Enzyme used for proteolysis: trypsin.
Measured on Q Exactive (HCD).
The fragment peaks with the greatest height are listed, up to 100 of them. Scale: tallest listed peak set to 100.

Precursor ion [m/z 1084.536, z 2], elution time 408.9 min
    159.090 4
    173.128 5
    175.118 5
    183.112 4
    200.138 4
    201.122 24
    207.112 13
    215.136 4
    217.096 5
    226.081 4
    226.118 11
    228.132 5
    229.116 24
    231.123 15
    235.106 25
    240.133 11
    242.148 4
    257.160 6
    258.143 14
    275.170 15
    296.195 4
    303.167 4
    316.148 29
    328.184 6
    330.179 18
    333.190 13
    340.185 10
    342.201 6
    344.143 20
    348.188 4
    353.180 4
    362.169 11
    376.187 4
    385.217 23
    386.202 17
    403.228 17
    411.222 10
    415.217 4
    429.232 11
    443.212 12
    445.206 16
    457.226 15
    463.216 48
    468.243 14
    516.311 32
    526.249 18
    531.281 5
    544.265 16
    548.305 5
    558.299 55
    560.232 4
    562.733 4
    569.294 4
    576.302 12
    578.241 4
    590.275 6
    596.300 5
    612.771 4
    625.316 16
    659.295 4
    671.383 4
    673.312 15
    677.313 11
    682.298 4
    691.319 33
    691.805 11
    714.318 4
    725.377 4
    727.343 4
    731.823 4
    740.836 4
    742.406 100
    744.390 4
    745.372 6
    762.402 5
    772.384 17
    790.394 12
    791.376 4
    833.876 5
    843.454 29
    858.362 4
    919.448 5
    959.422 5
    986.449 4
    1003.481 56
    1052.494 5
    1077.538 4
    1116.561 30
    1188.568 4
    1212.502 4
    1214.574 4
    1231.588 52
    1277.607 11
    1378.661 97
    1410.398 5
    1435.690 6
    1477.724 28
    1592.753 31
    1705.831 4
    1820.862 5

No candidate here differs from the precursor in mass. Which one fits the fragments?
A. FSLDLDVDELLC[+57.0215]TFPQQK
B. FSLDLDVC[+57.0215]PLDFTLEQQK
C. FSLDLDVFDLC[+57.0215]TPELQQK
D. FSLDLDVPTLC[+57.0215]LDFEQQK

Candidate C. A count of matched b and y ions gives 13 for A, 13 for B, 20 for C and 13 for D.

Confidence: almost certain
Peak assignments: 173.128 -> internal SL-CO, 183.112 -> internal SL-H2O, 201.122 -> internal SL, 207.112 -> a2, 217.096 -> b2-H2O, 229.116 -> internal LD, 235.106 -> b2, 242.148 -> internal LQ, 257.160 -> y2-H2O, 258.143 -> y2-NH3, 275.170 -> y2, 316.148 -> internal SLD, 328.184 -> internal LDV, 330.179 -> b3-H2O, 340.185 -> internal PEL, 342.201 -> internal LDL, 344.143 -> internal DLD, 348.188 -> b3, 362.169 -> internal DVF, 376.187 -> internal FDL, 385.217 -> y3-H2O, 386.202 -> y3-NH3, 403.228 -> y3, 429.232 -> internal SLDL, 443.212 -> internal DLDV, 445.206 -> b4-H2O, 457.226 -> internal LDLD, 463.216 -> b4, 468.243 -> internal PELQ, 516.311 -> y4, 548.305 -> a5, 576.302 -> b5, 596.300 -> internal PELQQ, 673.312 -> b6-H2O, 691.319 -> b6, 725.377 -> y6-NH3, 742.406 -> y6, 762.402 -> a7, 772.384 -> b7-H2O, 790.394 -> b7, 843.454 -> y7, 919.448 -> b8-H2O, 986.449 -> y8-NH3, 1003.481 -> y8, 1052.494 -> b9, 1116.561 -> y9, 1214.574 -> y10-NH3, 1231.588 -> y10, 1378.661 -> y11, 1477.724 -> y12, 1592.753 -> y13, 1705.831 -> y14, 1820.862 -> y15